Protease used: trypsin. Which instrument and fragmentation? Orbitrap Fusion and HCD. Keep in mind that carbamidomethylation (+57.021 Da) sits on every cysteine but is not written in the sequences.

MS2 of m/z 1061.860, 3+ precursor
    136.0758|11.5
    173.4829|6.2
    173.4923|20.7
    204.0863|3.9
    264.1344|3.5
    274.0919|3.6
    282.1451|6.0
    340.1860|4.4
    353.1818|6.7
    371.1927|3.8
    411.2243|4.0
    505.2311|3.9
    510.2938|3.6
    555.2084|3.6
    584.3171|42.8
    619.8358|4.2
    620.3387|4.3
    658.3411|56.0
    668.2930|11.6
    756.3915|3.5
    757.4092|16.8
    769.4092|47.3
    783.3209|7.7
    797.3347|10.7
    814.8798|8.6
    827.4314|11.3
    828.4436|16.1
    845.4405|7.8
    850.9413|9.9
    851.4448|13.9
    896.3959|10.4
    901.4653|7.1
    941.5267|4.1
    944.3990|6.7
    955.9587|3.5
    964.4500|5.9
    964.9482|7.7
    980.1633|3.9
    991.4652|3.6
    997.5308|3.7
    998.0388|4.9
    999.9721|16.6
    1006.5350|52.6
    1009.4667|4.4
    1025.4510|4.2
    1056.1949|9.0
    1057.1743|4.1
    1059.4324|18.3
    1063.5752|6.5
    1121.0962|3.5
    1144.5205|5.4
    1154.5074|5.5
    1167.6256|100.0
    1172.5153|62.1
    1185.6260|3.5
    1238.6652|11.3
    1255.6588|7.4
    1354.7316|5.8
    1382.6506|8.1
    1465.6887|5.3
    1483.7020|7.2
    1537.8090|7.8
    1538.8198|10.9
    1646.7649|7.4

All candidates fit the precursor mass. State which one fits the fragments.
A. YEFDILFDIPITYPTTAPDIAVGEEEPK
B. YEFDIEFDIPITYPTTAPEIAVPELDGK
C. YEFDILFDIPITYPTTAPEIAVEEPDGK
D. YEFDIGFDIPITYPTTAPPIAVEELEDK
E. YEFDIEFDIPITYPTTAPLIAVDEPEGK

Answer: B
The counts of b and y ions that match are 2 for A, 22 for B, 2 for C, 3 for D and 18 for E.

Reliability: 99%
Ion assignments: 136.0758 = Imm-Y, 340.1860 = int(PEI), 371.1927 = int(PTTA), 411.2243 = int(APEI), 505.2311 = int(EFDI), 510.2938 = int(PEIAV), 555.2084 = b4, 584.3171 = y11 2+, 619.8358 = y12 2+, 620.3387 = y12 2+ isotope, 658.3411 = y6, 668.2930 = b5, 757.4092 = y7, 769.4092 = y15 2+, 797.3347 = b6, 828.4436 = y8, 850.9413 = y16 2+, 851.4448 = y16 2+ isotope, 901.4653 = y17 2+, 941.5267 = y9, 944.3990 = b7, 997.5308 = y19-H2O 2+, 998.0388 = y19-H2O 2+ isotope, 1006.5350 = y19 2+, 1056.1949 = prec-NH3 3+, 1059.4324 = b8, 1144.5205 = a9, 1154.5074 = b9-H2O, 1167.6256 = y11, 1172.5153 = b9, 1238.6652 = y12, 1382.6506 = b11, 1465.6887 = b12-H2O, 1483.7020 = b12, 1537.8090 = y15, 1538.8198 = y15 isotope, 1646.7649 = b13